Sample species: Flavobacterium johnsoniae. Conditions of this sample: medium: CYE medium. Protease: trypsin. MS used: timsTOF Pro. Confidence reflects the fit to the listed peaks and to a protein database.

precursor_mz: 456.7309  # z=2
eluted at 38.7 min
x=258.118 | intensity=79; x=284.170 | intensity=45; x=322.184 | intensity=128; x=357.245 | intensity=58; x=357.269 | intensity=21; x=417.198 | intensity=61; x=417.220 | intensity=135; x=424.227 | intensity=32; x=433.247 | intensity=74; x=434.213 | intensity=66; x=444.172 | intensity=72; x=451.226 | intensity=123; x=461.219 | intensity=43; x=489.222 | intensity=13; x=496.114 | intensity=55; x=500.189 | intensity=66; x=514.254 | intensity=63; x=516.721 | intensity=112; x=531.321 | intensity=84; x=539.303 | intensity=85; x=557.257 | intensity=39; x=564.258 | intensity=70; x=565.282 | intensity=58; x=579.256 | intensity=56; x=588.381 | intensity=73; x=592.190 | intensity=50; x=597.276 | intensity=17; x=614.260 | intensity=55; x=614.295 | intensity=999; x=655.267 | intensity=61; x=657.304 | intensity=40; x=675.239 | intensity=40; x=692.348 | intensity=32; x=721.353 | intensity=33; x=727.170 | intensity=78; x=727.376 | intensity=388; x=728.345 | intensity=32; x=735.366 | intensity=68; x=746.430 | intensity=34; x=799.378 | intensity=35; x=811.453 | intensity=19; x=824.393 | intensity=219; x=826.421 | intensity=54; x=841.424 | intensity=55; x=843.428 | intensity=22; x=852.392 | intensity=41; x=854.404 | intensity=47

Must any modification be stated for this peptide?
No, none to report.

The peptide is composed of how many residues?
7 amino acid residues.

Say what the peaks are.
| m/z | ion |
|---|---|
| 322.184 | y2 |
| 451.226 | y3 |
| 614.295 | y4 |
| 727.376 | y5 |
| 841.424 | y6 |
| 597.276 | y4-NH3 |
| 824.393 | y6-NH3 |

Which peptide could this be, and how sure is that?
ANIYEFR - 0.99

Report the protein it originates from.
Lipoprotein (BKM63_11840, A0A1J7CI33), residues 298 to 304 (not unique: other genes encoding it, 1).